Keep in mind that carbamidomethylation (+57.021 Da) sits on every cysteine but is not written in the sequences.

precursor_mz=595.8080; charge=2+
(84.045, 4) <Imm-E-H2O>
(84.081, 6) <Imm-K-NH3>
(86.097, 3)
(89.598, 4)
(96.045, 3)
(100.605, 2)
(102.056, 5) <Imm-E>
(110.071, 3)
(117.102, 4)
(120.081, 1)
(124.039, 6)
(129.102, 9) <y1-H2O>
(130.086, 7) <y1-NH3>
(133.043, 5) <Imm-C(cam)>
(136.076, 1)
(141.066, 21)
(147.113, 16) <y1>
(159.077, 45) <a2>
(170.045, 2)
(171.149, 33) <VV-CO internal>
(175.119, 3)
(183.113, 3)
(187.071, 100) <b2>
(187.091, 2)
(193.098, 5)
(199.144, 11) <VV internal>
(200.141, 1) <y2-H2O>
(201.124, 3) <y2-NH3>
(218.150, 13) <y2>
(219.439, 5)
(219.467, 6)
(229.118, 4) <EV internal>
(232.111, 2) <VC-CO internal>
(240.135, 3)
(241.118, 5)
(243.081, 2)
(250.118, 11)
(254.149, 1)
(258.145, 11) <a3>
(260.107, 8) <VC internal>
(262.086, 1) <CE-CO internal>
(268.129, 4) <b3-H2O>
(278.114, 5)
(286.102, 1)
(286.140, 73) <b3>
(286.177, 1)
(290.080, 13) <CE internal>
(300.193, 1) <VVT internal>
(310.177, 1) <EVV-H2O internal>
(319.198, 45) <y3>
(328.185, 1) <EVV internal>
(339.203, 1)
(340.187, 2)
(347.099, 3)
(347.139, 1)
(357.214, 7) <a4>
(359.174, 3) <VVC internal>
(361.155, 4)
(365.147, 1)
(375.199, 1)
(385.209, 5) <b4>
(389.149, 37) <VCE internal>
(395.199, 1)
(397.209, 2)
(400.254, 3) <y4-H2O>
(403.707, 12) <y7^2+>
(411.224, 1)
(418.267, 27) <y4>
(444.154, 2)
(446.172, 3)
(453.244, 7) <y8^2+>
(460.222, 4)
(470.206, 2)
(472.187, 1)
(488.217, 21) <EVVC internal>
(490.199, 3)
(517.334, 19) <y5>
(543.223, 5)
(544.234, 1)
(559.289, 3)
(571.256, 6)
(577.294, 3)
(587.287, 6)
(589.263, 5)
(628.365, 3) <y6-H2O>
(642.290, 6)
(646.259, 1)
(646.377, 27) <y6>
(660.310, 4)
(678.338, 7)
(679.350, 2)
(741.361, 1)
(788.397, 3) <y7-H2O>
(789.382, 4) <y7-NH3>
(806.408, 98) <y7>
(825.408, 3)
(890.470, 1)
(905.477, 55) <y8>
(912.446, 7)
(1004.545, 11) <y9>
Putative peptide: GEVVCEVVTAK
Probability: 0.99
Chemical formula: C50H87N13O18S
Calculated monoisotopic mass: 1189.6013 Da
Error: +0.1 ppm
Cleavages seen: 9 of 10
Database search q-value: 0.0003
Residues the ladder does not order: G1-E2

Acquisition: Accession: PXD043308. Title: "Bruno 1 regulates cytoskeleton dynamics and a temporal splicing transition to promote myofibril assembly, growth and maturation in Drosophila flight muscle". The sample was obtained from Drosophila melanogaster. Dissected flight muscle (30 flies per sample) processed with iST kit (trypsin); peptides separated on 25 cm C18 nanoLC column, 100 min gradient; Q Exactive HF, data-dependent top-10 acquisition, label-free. Experimental condition: material: flight muscle. Proteins were cut into peptides with trypsin. These are HCD spectra acquired on Q Exactive HF.